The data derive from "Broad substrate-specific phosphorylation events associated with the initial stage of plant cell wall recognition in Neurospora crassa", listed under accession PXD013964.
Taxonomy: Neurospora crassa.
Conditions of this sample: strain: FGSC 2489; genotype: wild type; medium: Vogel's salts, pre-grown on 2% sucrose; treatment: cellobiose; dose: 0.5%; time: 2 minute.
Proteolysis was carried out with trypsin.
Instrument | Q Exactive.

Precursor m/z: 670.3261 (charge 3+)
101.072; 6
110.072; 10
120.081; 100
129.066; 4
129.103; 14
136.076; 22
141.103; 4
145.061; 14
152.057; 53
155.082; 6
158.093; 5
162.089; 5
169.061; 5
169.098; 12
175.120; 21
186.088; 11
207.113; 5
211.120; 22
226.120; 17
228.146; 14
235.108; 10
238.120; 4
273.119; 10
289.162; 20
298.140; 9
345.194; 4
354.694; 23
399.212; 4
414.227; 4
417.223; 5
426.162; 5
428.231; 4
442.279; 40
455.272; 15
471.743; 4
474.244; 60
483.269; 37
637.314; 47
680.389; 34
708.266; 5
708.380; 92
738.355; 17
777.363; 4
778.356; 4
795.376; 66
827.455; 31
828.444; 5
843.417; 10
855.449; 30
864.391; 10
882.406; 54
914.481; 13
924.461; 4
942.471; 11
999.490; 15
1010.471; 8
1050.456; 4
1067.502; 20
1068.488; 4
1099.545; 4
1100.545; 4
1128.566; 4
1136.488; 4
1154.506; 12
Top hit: ARPSAPGAFSGQSGTYGQGGR 99%
Modifications: none; Bond coverage: 14 of 20; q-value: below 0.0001; Observed mass: 2007.956 Da; Residues the ladder does not order: A1-R2, P3-A5, P6-A8
Fragment matches:
101.072; 6 "immonium Q"
110.072; 10 "?"
120.081; 100 "immonium F"
129.066; 4 "internal-GA"
129.103; 14 "?"
136.076; 22 "immonium Y"
141.103; 4 "internal-AP-CO"
145.061; 14 "internal-SG"
152.057; 53 "?"
155.082; 6 "internal-PG"
158.093; 5 "y1-NH3"
162.089; 5 "?"
169.061; 5 "?"
169.098; 12 "internal-AP"
175.120; 21 "y1"
186.088; 11 "internal-GQ"
207.113; 5 "internal-FS-CO"
211.120; 22 "b2-NH3"
226.120; 17 "internal-APG"
228.146; 14 "b2"
235.108; 10 "internal-FS"
238.120; 4 "?"
273.119; 10 "internal-SGQ"
289.162; 20 "y3"
298.140; 9 "?"
345.194; 4 "?"
354.694; 23 "b8++"
399.212; 4 "y4-H2O"
414.227; 4 "?"
417.223; 5 "y4"
426.162; 5 "?"
428.231; 4 "b9++"
442.279; 40 "?"
455.272; 15 "a5"
471.743; 4 "b10++"
474.244; 60 "y5"
483.269; 37 "b5"
637.314; 47 "y6"
680.389; 34 "a8"
708.266; 5 "?"
708.380; 92 "b8"
738.355; 17 "y7"
777.363; 4 "y8-H2O"
778.356; 4 "y8-NH3"
795.376; 66 "y8"
827.455; 31 "a9"
828.444; 5 "?"
843.417; 10 "?"
855.449; 30 "b9"
864.391; 10 "y9-H2O"
882.406; 54 "y9"
914.481; 13 "a10"
924.461; 4 "b10-H2O"
942.471; 11 "b10"
999.490; 15 "b11"
1010.471; 8 "y10"
1050.456; 4 "y11-NH3"
1067.502; 20 "y11"
1068.488; 4 "?"
1099.545; 4 "?"
1100.545; 4 "?"
1128.566; 4 "?"
1136.488; 4 "?"
1154.506; 12 "y12"